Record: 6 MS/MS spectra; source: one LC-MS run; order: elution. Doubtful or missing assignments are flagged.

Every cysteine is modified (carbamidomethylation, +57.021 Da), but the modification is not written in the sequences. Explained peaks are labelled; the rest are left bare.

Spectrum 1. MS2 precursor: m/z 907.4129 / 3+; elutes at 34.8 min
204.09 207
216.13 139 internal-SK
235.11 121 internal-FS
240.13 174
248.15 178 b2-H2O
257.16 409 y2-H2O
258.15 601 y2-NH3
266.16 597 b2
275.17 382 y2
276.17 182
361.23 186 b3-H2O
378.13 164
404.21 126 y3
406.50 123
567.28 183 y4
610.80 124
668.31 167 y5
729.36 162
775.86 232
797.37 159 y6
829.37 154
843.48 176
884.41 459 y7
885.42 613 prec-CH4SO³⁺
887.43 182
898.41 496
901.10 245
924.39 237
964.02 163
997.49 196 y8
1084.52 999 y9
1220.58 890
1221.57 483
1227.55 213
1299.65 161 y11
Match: HKLENM(+15.99)GFSDDESKSLSETYEQK selected as M+2
How sure: probable
Runners-up: none in contention
Modified residues: oxidation on M6; Chemical formula: C114H176N30O45S; Share of listed intensity explained: 55%; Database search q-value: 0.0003; Protein match: Septin (DPMN_159526, A0A9D4IMX2); Taxon: Dreissena polymorpha; Neutral mass: 2719.217 Da (M+2 peak)

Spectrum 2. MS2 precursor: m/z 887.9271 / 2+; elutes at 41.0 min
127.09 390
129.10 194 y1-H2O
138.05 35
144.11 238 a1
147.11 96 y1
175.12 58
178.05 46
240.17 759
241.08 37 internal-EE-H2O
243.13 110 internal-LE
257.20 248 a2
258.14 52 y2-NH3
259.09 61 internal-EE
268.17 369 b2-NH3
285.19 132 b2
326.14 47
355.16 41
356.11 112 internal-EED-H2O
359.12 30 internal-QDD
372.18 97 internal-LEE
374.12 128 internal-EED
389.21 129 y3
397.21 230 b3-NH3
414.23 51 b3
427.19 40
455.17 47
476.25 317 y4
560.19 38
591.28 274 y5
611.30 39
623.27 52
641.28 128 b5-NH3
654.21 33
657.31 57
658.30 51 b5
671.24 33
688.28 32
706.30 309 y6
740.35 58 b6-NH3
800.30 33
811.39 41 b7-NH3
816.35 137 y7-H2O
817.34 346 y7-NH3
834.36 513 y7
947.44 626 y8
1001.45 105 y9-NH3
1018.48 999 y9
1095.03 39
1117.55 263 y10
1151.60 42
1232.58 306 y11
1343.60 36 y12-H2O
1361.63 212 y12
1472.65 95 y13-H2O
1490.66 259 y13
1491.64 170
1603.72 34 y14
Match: K(+43.01)LEEDVAIQDDSNQK
How sure: probable
Runners-up: none in contention
Modified residues: carbamylation on K1; Chemical formula: C72H119N21O31; Mass error: +0.9 ppm; Share of listed intensity explained: 79%; Protein match: Myosin motor domain-containing protein (DPMN_026642, A0A9D4RDQ0); Taxon: Dreissena polymorpha; Neutral mass: 1773.840 Da

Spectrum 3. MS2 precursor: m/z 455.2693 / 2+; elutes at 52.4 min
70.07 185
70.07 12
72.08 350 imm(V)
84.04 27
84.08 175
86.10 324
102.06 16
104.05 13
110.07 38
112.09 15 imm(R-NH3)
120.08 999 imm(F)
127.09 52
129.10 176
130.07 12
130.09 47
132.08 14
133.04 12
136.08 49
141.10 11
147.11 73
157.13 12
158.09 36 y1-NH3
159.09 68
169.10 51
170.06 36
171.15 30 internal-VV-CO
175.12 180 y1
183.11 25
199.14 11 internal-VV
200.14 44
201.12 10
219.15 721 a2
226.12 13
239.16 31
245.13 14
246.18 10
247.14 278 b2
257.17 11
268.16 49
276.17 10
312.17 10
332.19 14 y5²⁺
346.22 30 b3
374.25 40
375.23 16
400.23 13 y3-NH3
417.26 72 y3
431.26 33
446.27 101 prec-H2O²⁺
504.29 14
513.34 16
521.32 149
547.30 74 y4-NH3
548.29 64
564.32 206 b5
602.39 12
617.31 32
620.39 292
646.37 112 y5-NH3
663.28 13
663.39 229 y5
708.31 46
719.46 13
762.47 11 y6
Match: FVVFAK(+43.01)R
How sure: probable
Runners-up: none in contention
Modified residues: carbamylation on K6; Chemical formula: C44H68N12O9; Mass error: +0.9 ppm; Share of listed intensity explained: 59%; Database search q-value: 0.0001; Protein match: Ankyrin (DPMN_032705, A0A9D4RI74); Taxon: Dreissena polymorpha; Neutral mass: 908.524 Da

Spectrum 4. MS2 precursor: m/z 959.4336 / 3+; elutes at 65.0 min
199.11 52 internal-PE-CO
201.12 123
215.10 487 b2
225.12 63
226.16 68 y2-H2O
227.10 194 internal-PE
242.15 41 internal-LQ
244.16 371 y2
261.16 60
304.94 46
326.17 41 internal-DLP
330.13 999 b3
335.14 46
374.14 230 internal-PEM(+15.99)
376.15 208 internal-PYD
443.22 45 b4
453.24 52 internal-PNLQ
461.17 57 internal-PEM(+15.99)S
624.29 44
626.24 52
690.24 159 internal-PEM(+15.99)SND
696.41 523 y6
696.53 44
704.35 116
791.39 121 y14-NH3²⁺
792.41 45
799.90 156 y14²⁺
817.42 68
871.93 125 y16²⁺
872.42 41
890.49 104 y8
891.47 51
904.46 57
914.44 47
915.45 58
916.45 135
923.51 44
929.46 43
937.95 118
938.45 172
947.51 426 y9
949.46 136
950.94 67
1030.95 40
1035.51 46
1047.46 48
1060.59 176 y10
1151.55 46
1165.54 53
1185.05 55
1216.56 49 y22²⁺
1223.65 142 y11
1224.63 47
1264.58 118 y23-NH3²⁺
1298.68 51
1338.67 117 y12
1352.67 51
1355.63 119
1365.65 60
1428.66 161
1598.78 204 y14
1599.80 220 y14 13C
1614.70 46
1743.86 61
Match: DVDLPEM(+15.99)SNDGSPYDYIGGHPNLQPK selected as M+2
How sure: likely
Runners-up: DVDLPEM(+15.99)SN(+0.98)DGSPYDYIGGHPNLQPK selected as M+1 (unlikely)
Protein match: Uncharacterized protein (DPMN_094886, A0A9D4L5H9); Taxon: Dreissena polymorpha; Neutral mass: 2875.279 Da (M+2 peak)

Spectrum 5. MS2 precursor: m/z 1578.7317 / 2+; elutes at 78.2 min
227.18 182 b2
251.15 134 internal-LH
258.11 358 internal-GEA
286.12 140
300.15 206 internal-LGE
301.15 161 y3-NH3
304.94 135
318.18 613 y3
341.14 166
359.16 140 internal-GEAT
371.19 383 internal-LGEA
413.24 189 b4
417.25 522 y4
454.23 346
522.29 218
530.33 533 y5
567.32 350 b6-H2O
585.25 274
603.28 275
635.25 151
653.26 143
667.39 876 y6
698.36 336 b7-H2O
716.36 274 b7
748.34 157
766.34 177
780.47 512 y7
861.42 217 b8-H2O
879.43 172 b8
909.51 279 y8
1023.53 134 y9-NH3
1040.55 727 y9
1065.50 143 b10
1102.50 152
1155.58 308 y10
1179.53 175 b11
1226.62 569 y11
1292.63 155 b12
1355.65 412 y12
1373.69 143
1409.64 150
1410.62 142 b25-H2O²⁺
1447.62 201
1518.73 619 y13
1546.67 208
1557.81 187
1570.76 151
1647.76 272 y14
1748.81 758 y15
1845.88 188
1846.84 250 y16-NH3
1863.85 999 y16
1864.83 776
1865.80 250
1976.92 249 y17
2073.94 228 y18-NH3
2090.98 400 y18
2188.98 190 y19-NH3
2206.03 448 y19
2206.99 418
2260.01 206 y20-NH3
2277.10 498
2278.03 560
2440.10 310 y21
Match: ILGEATMYADNIDTEYEADMELHLVNGK selected as M+1
How sure: confident
Runners-up: none in contention
Modified residues: none; Chemical formula: C136H211N33O49S2; Share of listed intensity explained: 70%; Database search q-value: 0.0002; Neutral mass: 3155.449 Da (M+1 peak)

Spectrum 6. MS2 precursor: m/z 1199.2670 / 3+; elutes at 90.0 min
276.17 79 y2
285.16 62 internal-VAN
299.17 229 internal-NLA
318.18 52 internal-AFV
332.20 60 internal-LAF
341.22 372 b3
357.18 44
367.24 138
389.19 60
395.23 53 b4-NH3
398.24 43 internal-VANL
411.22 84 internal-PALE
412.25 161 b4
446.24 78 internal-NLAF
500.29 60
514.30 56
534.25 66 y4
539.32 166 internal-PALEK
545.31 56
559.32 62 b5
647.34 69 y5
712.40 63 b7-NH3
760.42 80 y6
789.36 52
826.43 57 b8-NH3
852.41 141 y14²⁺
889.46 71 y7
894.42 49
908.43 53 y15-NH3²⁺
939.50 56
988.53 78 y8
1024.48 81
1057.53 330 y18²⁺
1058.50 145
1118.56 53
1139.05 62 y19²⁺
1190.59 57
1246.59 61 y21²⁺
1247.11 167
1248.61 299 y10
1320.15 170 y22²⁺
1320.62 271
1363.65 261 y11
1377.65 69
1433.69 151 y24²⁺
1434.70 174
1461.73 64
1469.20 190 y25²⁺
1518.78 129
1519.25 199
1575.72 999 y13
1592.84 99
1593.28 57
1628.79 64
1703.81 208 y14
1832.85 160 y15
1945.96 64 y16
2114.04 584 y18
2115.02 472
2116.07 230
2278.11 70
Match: LNLAFVANLFNTYPALEKPDDMEVELIEETR selected as M+1
How sure: unlikely
Runners-up: LNLAFVANLFN(+0.98)TYPALEKPDDMEVELIEETR (unlikely); LNLAFVAN(+0.98)LFNTYPALEKPDDMEVELIEETR (unlikely)
Neutral mass: 3594.779 Da (M+1 peak)

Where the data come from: Taxonomy: Dreissena polymorpha. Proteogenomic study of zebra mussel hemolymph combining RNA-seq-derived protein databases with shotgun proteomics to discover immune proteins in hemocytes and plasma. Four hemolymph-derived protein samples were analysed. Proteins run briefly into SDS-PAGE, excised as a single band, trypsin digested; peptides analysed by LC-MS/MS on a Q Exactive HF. Proteins were subjected to digestion with trypsin.